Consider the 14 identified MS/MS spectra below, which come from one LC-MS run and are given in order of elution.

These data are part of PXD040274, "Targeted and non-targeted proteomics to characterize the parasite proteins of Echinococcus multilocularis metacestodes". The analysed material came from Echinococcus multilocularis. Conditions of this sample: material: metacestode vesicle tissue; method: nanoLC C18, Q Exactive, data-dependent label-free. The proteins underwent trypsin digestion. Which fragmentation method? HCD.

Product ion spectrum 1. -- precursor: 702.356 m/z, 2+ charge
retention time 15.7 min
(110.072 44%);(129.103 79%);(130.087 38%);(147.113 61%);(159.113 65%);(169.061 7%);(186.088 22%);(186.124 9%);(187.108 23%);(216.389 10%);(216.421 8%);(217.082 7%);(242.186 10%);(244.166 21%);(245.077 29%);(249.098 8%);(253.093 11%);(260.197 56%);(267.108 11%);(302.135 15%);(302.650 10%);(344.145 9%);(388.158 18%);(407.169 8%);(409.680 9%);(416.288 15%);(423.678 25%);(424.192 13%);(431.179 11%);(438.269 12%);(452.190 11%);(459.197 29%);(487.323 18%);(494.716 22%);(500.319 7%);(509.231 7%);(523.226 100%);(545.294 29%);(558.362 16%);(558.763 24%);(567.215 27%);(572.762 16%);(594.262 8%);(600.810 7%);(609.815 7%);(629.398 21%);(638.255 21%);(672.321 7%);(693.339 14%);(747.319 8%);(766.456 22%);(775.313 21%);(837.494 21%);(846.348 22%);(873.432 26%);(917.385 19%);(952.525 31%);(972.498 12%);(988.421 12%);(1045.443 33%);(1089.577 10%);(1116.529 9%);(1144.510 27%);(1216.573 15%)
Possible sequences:
1. ANEHDAHAAAGVLK - 0.99
Formula: C59H94N20O20
Peak labels: [(110.07, "immonium H"), (129.10, "y1-H2O"), (130.09, "y1-NH3"), (147.11, "y1"), (169.06, "b2-NH3"), (186.09, "b2"), (242.19, "y2-H2O"), (249.10, "int. EH-H2O"), (253.09, "int. HD"), (260.20, "y2"), (267.11, "int. EH"), (388.16, "b7²⁺"), (416.29, "y4"), (423.68, "b8²⁺"), (424.19, "a4"), (452.19, "b4"), (459.20, "b9²⁺"), (487.32, "y5"), (494.72, "b10²⁺"), (523.23, "b11²⁺"), (545.29, "y11²⁺"), (558.36, "y6"), (567.22, "b5"), (572.76, "b12²⁺"), (600.81, "y12-H2O²⁺"), (609.82, "y12²⁺"), (629.40, "y7"), (638.26, "b6"), (747.32, "a7"), (766.46, "y8"), (775.31, "b7"), (837.49, "y9"), (846.35, "b8"), (917.39, "b9"), (952.53, "y10"), (988.42, "b10"), (1045.44, "b11"), (1089.58, "y11"), (1144.51, "b12")]

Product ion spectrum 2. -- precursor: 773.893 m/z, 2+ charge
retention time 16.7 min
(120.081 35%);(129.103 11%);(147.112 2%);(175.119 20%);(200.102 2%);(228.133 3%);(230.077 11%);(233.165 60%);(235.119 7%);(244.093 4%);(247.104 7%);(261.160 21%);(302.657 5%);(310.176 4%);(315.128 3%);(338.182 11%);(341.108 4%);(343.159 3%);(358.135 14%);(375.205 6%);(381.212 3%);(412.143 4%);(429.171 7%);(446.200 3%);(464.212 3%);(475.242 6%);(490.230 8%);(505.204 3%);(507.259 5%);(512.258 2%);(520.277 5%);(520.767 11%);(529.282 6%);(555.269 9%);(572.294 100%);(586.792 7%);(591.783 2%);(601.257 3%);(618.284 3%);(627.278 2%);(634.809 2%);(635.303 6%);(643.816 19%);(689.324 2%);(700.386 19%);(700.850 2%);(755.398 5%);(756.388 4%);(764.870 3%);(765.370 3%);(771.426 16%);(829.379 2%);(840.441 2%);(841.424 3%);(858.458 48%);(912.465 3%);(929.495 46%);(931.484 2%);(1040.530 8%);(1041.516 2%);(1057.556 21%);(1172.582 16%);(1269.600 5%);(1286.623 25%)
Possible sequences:
1. FINDQASAKPHYR - 0.99
Formula: C69H103N21O20
Peak labels: [(120.08, "immonium F"), (175.12, "y1"), (200.10, "int. QA"), (228.13, "int. IN"), (230.08, "int. ND"), (233.17, "a2"), (235.12, "int. PH"), (244.09, "int. DQ"), (261.16, "b2"), (315.13, "int. DQA"), (338.18, "y2"), (343.16, "int. IND"), (358.14, "int. NDQ"), (375.21, "b3"), (429.17, "int. NDQA"), (475.24, "y3"), (490.23, "b4"), (520.28, "y9-H2O²⁺"), (520.77, "y9-NH3²⁺"), (529.28, "y9²⁺"), (555.27, "y4-NH3"), (572.29, "y4"), (586.79, "y10²⁺"), (601.26, "b5-NH3"), (618.28, "b5"), (634.81, "y11-H2O²⁺"), (635.30, "y11-NH3²⁺"), (643.82, "y11²⁺"), (689.32, "b6"), (700.39, "y5"), (771.43, "y6"), (829.38, "b8-H2O"), (840.44, "y7-H2O"), (841.42, "y7-NH3"), (858.46, "y7"), (912.47, "y8-NH3"), (929.50, "y8"), (1040.53, "y9-NH3"), (1057.56, "y9"), (1172.58, "y10"), (1269.60, "y11-NH3"), (1286.62, "y11")]

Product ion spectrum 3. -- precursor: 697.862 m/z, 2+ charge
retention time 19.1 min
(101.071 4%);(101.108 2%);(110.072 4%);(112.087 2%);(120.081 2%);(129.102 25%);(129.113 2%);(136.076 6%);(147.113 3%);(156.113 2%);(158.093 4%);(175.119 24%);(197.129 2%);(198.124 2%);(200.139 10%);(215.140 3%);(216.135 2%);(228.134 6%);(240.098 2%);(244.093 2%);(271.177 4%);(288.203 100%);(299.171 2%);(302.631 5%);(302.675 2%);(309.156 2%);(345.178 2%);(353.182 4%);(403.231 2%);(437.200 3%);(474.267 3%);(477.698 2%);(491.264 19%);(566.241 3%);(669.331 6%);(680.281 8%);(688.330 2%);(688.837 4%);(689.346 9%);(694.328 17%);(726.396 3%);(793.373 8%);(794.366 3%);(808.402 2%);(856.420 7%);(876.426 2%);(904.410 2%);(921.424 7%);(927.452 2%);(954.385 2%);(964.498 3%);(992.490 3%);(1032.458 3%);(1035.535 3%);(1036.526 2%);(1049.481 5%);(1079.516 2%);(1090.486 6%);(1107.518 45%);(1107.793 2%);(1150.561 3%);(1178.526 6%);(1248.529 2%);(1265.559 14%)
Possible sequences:
1. NLADGVRHEDLR - 0.99
Formula: C57H95N21O20
Peak labels: [(110.07, "immonium H"), (112.09, "immonium R-NH3"), (129.11, "immonium R"), (158.09, "y1-NH3"), (175.12, "y1"), (200.14, "a2"), (228.13, "b2"), (244.09, "int. ADG"), (271.18, "a3"), (288.20, "y2"), (299.17, "b3"), (403.23, "y3"), (491.26, "y8²⁺"), (669.33, "y5"), (689.35, "parent-NH3²⁺"), (726.40, "b7"), (808.40, "y6-NH3"), (964.50, "y8-NH3"), (992.49, "b9"), (1079.52, "y9-NH3"), (1090.49, "b10-NH3"), (1107.52, "b10"), (1150.56, "y10-NH3")]

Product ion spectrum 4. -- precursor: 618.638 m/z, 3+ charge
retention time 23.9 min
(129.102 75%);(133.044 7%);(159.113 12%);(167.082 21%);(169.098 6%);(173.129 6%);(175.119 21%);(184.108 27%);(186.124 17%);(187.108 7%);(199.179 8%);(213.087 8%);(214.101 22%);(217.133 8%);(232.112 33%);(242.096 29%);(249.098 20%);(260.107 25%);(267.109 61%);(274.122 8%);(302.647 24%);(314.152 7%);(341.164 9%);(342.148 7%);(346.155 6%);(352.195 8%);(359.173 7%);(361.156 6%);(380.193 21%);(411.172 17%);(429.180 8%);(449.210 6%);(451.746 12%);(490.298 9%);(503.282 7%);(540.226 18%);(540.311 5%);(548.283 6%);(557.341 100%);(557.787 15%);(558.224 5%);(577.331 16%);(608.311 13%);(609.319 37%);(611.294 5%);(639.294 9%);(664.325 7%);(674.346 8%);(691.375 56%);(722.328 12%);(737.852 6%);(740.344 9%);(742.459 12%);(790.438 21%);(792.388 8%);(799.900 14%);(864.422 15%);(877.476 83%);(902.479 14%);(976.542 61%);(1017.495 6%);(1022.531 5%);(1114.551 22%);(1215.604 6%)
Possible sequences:
1. (ac)-SHIC(cam)VTPDC(cam)GKPATLR - 0.99
Formula: C77H128N24O25S2
Peak labels: [(133.04, "immonium C(cam)"), (175.12, "y1"), (186.12, "y3-H2O²⁺"), (249.10, "b2-H2O"), (267.11, "b2"), (346.16, "int. C(cam)GK"), (352.20, "a3"), (361.16, "int. C(cam)VT"), (380.19, "b3"), (451.75, "y8²⁺"), (540.23, "b4"), (540.31, "y5-NH3"), (557.34, "y5"), (557.79, "y10²⁺"), (608.31, "y11²⁺"), (611.29, "a5"), (639.29, "b5"), (722.33, "b6-H2O"), (737.85, "y13²⁺"), (740.34, "b6"), (742.46, "y7"), (902.48, "y8"), (1017.50, "y9"), (1114.55, "y10"), (1215.60, "y11")]

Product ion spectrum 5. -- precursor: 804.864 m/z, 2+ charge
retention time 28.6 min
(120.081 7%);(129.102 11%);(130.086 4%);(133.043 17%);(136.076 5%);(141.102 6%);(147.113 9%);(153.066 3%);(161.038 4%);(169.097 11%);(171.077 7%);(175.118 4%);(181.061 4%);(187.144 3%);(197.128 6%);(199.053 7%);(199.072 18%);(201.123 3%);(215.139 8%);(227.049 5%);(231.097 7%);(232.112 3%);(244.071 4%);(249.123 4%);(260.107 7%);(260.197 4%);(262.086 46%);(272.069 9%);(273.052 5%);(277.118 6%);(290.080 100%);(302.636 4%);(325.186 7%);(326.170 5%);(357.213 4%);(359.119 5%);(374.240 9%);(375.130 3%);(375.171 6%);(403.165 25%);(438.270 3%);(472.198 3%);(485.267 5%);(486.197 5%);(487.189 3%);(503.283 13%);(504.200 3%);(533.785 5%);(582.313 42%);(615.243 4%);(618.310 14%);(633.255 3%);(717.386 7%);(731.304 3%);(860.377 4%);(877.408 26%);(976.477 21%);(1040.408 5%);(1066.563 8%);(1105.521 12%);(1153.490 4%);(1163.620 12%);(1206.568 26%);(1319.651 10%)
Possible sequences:
1. C(cam)EITEVC(cam)VDENLK - 0.99
Formula: C65H109N17O26S2
Peak labels: [(129.10, "y1-H2O"), (130.09, "y1-NH3"), (133.04, "a1"), (147.11, "y1"), (187.14, "int. IT-CO"), (197.13, "int. IT-H2O"), (215.14, "int. IT"), (231.10, "int. TE"), (232.11, "int. VC(cam)-CO"), (260.11, "int. VC(cam)"), (260.20, "y2"), (262.09, "a2"), (272.07, "b2-H2O"), (290.08, "b2"), (357.21, "y3-NH3"), (359.12, "int. DEN"), (374.24, "y3"), (375.13, "int. C(cam)VD"), (375.17, "a3"), (403.17, "b3"), (485.27, "y4-H2O"), (486.20, "b4-H2O"), (503.28, "y4"), (615.24, "b5-H2O"), (618.31, "y5"), (633.26, "b5"), (860.38, "y7-NH3"), (877.41, "y7"), (976.48, "y8"), (1105.52, "y9"), (1206.57, "y10"), (1319.65, "y11")]

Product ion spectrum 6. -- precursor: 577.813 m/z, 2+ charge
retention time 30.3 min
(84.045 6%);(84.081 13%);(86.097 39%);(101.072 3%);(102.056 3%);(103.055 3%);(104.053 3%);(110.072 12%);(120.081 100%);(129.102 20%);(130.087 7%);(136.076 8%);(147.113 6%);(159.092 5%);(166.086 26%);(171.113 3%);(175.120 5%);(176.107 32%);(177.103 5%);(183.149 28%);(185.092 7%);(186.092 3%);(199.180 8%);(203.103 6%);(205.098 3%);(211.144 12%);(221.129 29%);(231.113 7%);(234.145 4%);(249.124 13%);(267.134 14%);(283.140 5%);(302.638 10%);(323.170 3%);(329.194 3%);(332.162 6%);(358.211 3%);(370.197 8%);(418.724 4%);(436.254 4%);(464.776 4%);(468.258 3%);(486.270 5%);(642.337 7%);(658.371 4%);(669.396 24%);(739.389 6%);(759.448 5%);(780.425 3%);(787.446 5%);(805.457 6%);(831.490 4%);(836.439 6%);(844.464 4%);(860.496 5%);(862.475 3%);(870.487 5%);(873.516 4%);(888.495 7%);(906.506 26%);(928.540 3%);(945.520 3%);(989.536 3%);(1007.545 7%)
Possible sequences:
1. FTTARPLTTF - 0.99
Formula: C54H83N13O15
Peak labels: [(86.10, "immonium L/I"), (120.08, "immonium F"), (166.09, "y1"), (183.15, "int. PL-CO"), (185.09, "int. TT-H2O"), (203.10, "int. TT"), (211.14, "int. PL"), (221.13, "a2"), (231.11, "b2-H2O"), (249.12, "b2"), (267.13, "y2"), (329.19, "int. TAR"), (332.16, "b3-H2O"), (486.27, "b9-H2O²⁺"), (759.45, "a7"), (787.45, "b7"), (805.46, "y7"), (860.50, "a8"), (870.49, "b8-H2O"), (888.50, "b8"), (906.51, "y8"), (989.54, "b9"), (1007.55, "y9")]

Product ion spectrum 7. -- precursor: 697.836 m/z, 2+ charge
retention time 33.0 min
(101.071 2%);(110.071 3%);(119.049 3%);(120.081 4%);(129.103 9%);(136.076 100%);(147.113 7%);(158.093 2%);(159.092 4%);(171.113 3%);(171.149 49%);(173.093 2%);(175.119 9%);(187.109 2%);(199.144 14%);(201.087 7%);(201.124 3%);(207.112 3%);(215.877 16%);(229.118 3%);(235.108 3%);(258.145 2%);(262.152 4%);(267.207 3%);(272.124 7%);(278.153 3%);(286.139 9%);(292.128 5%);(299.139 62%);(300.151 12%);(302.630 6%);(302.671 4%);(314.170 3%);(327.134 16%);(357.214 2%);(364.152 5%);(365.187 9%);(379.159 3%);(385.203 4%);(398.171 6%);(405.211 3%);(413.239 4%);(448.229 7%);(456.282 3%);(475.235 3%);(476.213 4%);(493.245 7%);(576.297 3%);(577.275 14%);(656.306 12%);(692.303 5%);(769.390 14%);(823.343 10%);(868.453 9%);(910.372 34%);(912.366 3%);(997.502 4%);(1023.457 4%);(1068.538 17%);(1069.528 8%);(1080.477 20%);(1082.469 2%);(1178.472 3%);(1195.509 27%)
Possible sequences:
1. YYAEVLYQSMK - 0.99
Formula: C65H95N13O19S
Peak labels: [(101.07, "immonium Q"), (129.10, "y1-H2O"), (136.08, "immonium Y"), (147.11, "y1"), (173.09, "int. AE-CO"), (201.09, "int. AE"), (201.12, "int. EV-CO"), (207.11, "int. YA-CO"), (229.12, "int. EV"), (235.11, "int. YA"), (278.15, "y2"), (292.13, "int. YQ"), (299.14, "a2"), (327.13, "b2"), (364.15, "int. YAE"), (365.19, "y3"), (379.16, "int. YQS"), (385.20, "y6²⁺"), (398.17, "b3"), (405.21, "int. LYQ"), (413.24, "int. AEVL"), (475.24, "y4-H2O"), (476.21, "y4-NH3"), (493.25, "y4"), (656.31, "y5"), (769.39, "y6"), (868.45, "y7"), (997.50, "y8"), (1068.54, "y9")]
Probably mixed in: VVDGLSMDEWSR [z=2] - y1 175.12, b2 199.14, y2 262.15, b3 314.17, y3 448.23, y4 577.28, y5 692.30, y6 823.34, y7 910.37, y8 1023.46, y9 1080.48, y10 1195.51

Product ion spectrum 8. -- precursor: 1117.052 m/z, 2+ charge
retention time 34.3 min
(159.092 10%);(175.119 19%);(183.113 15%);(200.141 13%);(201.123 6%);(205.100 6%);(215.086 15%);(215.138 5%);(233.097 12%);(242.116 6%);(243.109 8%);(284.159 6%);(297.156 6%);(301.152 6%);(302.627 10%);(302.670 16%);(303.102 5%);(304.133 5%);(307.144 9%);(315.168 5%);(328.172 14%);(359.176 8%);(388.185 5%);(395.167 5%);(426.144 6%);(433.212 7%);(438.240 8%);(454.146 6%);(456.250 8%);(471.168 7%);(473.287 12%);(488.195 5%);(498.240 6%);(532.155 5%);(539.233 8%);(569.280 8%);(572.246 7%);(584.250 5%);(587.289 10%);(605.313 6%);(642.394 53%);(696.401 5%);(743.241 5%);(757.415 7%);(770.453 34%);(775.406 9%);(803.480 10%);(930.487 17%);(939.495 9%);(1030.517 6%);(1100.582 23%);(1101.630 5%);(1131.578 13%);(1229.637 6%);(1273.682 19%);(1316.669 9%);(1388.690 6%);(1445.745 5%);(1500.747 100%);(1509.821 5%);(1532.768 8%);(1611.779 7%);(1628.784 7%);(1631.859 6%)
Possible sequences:
1. MTLSTAQPSSEGLC(cam)PSLGLQR - 0.99
Formula: C92H157N27O33S2
Peak labels: [(175.12, "y1"), (183.11, "int. LS-H2O"), (201.12, "int. LS"), (205.10, "a2"), (215.09, "b2-H2O"), (215.14, "int. TL"), (233.10, "b2"), (297.16, "int. AQP"), (301.15, "int. TAQ"), (328.17, "b3-H2O"), (388.19, "int. STAQ"), (433.21, "b4"), (456.25, "y4-NH3"), (473.29, "y4"), (587.29, "b6-H2O"), (770.45, "y7"), (930.49, "y8"), (1100.58, "y10"), (1229.64, "y11"), (1316.67, "y12"), (1500.75, "y14"), (1611.78, "y15-NH3"), (1628.78, "y15")]

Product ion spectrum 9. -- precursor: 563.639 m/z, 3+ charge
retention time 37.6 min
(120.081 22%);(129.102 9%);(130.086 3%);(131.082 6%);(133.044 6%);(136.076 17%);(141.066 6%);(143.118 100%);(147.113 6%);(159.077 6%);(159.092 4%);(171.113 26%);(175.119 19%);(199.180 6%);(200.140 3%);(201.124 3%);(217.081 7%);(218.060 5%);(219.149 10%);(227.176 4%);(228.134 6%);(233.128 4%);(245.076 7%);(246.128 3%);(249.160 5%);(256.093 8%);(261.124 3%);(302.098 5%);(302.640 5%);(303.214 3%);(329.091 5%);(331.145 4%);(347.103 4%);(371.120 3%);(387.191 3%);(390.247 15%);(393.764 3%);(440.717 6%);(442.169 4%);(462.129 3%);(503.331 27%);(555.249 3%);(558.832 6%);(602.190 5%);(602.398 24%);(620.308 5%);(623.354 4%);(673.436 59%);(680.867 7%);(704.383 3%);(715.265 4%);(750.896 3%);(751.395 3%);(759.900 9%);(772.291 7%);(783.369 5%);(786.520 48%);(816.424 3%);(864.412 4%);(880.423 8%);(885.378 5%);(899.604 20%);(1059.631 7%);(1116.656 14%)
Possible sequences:
1. GLGTDEGC(cam)IIAVLSKR - 0.99
Formula: C71H125N21O24S
Peak labels: [(131.08, "int. GT-CO"), (133.04, "immonium C(cam)"), (141.07, "int. GT-H2O"), (143.12, "a2"), (159.08, "int. GT"), (171.11, "b2"), (175.12, "y1"), (199.18, "int. II-CO"), (200.14, "a3"), (201.12, "int. LS"), (217.08, "int. TD"), (218.06, "int. GC(cam)"), (227.18, "int. II"), (228.13, "b3"), (245.08, "int. DE"), (302.10, "int. DEG"), (303.21, "y2"), (329.09, "int. EGC(cam)-H2O"), (331.15, "int. GC(cam)I"), (347.10, "int. EGC(cam)"), (387.19, "int. LGTD"), (390.25, "y3"), (393.76, "y7²⁺"), (462.13, "int. DEGC(cam)"), (503.33, "y4"), (558.83, "y10²⁺"), (602.40, "y5"), (623.35, "y11²⁺"), (673.44, "y6"), (680.87, "y12²⁺"), (750.90, "y14-H2O²⁺"), (751.40, "y14-NH3²⁺"), (759.90, "y14²⁺"), (772.29, "b8-H2O"), (786.52, "y7"), (885.38, "b9-H2O"), (899.60, "y8"), (1059.63, "y9"), (1116.66, "y10")]

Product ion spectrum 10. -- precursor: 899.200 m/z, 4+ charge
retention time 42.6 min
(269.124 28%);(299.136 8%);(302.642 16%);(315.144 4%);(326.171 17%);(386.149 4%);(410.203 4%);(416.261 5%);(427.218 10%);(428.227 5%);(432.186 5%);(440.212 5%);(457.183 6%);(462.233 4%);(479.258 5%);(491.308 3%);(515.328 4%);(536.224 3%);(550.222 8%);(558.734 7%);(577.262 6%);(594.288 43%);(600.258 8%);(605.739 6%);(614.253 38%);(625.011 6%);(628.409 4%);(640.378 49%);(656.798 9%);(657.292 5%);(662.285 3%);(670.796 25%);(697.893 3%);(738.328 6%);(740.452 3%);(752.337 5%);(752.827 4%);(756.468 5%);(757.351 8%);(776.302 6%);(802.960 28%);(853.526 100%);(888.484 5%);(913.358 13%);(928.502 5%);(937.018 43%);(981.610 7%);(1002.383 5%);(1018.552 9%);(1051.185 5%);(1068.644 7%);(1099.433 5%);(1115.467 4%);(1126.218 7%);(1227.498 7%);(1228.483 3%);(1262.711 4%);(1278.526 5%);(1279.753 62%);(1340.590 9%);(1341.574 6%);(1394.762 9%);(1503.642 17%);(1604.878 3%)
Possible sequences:
1. AFPQC(cam)QFDHWQLYPGNPLDPNSKPGALVAGIR - 0.90
Formula: C164H241N45O45S
Peak labels: [(269.12, "int. PGN"), (299.14, "int. PNS"), (315.14, "int. WQ"), (326.17, "int. PLD"), (386.15, "int. PQC(cam)"), (416.26, "y4"), (428.23, "int. WQL"), (432.19, "int. YPGN"), (440.21, "int. NPLD"), (479.26, "int. PGNPL"), (491.31, "y10²⁺"), (515.33, "y5"), (594.29, "int. PGNPLD"), (625.01, "y19³⁺"), (628.41, "y6"), (640.38, "y13²⁺"), (697.89, "y14²⁺"), (756.47, "y8"), (776.30, "int. PQC(cam)QFD"), (802.96, "y16²⁺"), (853.53, "y9"), (888.48, "y18²⁺"), (928.50, "y19-NH3²⁺"), (937.02, "y19²⁺"), (981.61, "y10"), (1018.55, "y20²⁺"), (1068.64, "y11"), (1262.71, "y13-NH3"), (1279.75, "y13"), (1394.76, "y14")]

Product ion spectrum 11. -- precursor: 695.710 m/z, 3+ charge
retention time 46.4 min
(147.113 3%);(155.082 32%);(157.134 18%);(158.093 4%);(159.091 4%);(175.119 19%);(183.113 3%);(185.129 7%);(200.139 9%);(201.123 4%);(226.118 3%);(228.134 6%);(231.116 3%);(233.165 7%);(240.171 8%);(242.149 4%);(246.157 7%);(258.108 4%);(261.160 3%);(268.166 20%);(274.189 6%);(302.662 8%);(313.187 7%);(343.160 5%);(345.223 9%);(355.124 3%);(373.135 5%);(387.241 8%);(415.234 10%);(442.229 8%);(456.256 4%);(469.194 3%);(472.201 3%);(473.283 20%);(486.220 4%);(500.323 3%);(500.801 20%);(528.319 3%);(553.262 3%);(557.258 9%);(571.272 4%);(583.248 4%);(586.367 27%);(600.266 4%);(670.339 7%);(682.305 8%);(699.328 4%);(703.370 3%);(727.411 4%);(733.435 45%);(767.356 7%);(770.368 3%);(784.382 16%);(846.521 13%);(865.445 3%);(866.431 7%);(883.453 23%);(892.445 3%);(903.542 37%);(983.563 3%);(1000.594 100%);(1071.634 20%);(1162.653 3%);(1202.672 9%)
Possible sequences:
1. ALQEDLNVMAPGLFIQAVR - 0.99
Formula: C93H153N25O27S
Peak labels: [(155.08, "int. PG"), (157.13, "a2"), (158.09, "y1-NH3"), (175.12, "y1"), (185.13, "b2"), (200.14, "int. LN-CO"), (226.12, "int. APG"), (228.13, "int. LN"), (231.12, "int. VM"), (233.17, "int. LF-CO"), (242.15, "int. LQ"), (258.11, "int. QE"), (261.16, "int. LF"), (268.17, "int. PGL"), (274.19, "y2"), (313.19, "b3"), (343.16, "int. DLN"), (345.22, "y3"), (355.12, "int. QED-H2O"), (373.14, "int. QED"), (415.23, "int. PGLF"), (442.23, "b4"), (456.26, "y4-NH3"), (472.20, "int. EDLN"), (473.28, "y4"), (486.22, "int. LQED"), (500.80, "y9²⁺"), (528.32, "int. PGLFI"), (557.26, "b5"), (586.37, "y5"), (670.34, "b6"), (733.44, "y6"), (767.36, "b7-NH3"), (784.38, "b7"), (846.52, "y7"), (865.45, "b8-H2O"), (866.43, "b8-NH3"), (883.45, "b8"), (903.54, "y8"), (983.56, "y9-NH3"), (1000.59, "y9"), (1071.63, "y10"), (1202.67, "y11")]

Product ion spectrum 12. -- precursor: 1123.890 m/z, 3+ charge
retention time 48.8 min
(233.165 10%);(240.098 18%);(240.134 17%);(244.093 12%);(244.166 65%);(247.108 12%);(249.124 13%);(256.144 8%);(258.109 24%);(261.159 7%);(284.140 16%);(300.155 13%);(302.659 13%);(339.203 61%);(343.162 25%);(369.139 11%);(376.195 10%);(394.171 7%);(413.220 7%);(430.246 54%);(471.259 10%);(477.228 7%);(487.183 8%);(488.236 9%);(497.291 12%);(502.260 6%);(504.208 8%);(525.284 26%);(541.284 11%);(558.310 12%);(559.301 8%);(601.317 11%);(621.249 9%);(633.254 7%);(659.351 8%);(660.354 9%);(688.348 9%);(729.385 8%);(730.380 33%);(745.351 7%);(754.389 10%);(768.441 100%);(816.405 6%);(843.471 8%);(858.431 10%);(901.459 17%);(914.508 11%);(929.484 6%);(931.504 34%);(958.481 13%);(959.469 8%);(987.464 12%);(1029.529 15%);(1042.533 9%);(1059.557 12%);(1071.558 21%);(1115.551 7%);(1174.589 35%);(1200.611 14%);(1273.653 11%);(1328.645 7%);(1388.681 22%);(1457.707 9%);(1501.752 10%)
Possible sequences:
1. AAAEKPWFGIEQEYTFLDVDQYPLQWPK - 0.99
Formula: C161H225N35O45
Peak labels: [(233.17, "int. FL-CO"), (240.10, "int. EQ-H2O"), (244.09, "int. DQ"), (244.17, "y2"), (249.12, "int. TF"), (256.14, "int. PW-CO"), (258.11, "int. EQ"), (261.16, "int. FL"), (284.14, "int. PW"), (300.16, "int. GIE"), (339.20, "int. PLQ"), (343.16, "b4"), (413.22, "y3-NH3"), (430.25, "y3"), (471.26, "b5"), (504.21, "int. DQYP"), (525.28, "int. PLQW"), (541.28, "y4-NH3"), (558.31, "y4"), (559.30, "int. KPWF"), (601.32, "int. PWFGI"), (754.39, "b7"), (768.44, "y6"), (816.41, "y13-NH3²⁺"), (901.46, "b8"), (931.50, "y7"), (958.48, "b9"), (1042.53, "y8-NH3"), (1059.56, "y8"), (1071.56, "b10"), (1174.59, "y9"), (1200.61, "b11"), (1273.65, "y10"), (1388.68, "y11"), (1457.71, "b13"), (1501.75, "y12")]

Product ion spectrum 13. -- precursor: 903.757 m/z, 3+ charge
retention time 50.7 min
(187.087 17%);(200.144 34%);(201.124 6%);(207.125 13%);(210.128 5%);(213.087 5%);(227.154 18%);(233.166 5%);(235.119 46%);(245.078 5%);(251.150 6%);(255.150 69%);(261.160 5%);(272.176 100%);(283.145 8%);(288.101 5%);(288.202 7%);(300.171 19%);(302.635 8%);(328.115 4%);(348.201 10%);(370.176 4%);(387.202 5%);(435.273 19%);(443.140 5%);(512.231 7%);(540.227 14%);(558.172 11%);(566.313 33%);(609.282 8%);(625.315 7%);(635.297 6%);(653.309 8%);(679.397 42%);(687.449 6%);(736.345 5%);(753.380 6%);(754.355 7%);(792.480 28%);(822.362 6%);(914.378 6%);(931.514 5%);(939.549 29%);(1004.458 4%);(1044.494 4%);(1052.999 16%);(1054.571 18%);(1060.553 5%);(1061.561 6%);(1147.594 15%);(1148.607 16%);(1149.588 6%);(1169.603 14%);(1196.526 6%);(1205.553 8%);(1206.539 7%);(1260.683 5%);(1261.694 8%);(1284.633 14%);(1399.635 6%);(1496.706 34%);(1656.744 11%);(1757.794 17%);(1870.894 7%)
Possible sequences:
1. WLSSMPHLTC(cam)PDDDDFLLMFLR - 0.99
Formula: C122H181N29O35S3
Peak labels: [(201.12, "int. LS"), (207.13, "int. PH-CO"), (213.09, "int. PD"), (233.17, "int. FL-CO"), (235.12, "int. PH"), (251.15, "int. HL"), (261.16, "int. FL"), (272.18, "a2"), (288.20, "y2"), (300.17, "b2"), (328.12, "int. PDD"), (348.20, "int. PHL"), (387.20, "b3"), (435.27, "y3"), (443.14, "int. PDDD"), (512.23, "int. HLTC(cam)"), (558.17, "int. PDDDD"), (566.31, "y4"), (609.28, "int. PHLTC(cam)"), (679.40, "y5"), (792.48, "y6"), (939.55, "y7"), (1004.46, "y16²⁺"), (1044.49, "y17-NH3²⁺"), (1053.00, "y17²⁺"), (1054.57, "y8"), (1169.60, "y9"), (1196.53, "y20-H2O²⁺"), (1205.55, "y20²⁺"), (1284.63, "y10"), (1496.71, "y12"), (1656.74, "y13"), (1757.79, "y14"), (1870.89, "y15")]

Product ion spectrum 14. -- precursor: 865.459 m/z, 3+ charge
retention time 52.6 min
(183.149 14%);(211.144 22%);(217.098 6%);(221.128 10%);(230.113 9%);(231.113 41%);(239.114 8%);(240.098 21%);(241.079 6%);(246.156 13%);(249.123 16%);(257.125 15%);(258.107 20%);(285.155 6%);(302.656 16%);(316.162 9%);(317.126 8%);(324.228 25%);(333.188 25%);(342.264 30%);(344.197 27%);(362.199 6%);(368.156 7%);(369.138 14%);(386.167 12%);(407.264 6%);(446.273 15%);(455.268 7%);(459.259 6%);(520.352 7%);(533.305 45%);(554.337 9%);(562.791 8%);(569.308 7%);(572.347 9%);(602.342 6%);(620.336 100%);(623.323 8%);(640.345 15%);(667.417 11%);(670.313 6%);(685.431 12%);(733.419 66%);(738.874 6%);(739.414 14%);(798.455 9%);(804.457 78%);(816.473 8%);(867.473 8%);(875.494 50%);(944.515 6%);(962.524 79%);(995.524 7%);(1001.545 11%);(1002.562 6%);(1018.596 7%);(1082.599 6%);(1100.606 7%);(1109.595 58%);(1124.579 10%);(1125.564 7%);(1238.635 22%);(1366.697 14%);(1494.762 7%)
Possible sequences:
1. FTLPLLMNAVQQEFSAALSSISAR - 0.99
Formula: C116H188N30O35S
Peak labels: [(183.15, "int. LP-CO"), (211.14, "int. LP"), (221.13, "a2"), (230.11, "int. SAA"), (231.11, "b2-H2O"), (240.10, "int. QE-H2O"), (246.16, "y2"), (249.12, "b2"), (257.13, "int. QQ"), (258.11, "int. QE"), (285.16, "int. NAV"), (316.16, "y3-NH3"), (317.13, "int. MNA"), (324.23, "int. LPL"), (333.19, "y3"), (344.20, "b3-H2O"), (368.16, "int. QQE-H2O"), (386.17, "int. QQE"), (446.27, "y4"), (455.27, "int. PLLM"), (459.26, "b4"), (533.31, "y5"), (554.34, "b5-H2O"), (569.31, "int. PLLMN"), (572.35, "b5"), (620.34, "y6"), (640.35, "int. PLLMNA"), (667.42, "b6-H2O"), (685.43, "b6"), (733.42, "y7"), (738.87, "y14-H2O²⁺"), (798.46, "b7-H2O"), (804.46, "y8"), (816.47, "b7"), (875.49, "y9"), (944.52, "y10-H2O"), (962.52, "y10"), (1001.55, "b9"), (1082.60, "b10-H2O"), (1100.61, "b10"), (1109.60, "y11"), (1238.64, "y12"), (1366.70, "y13"), (1494.76, "y14")]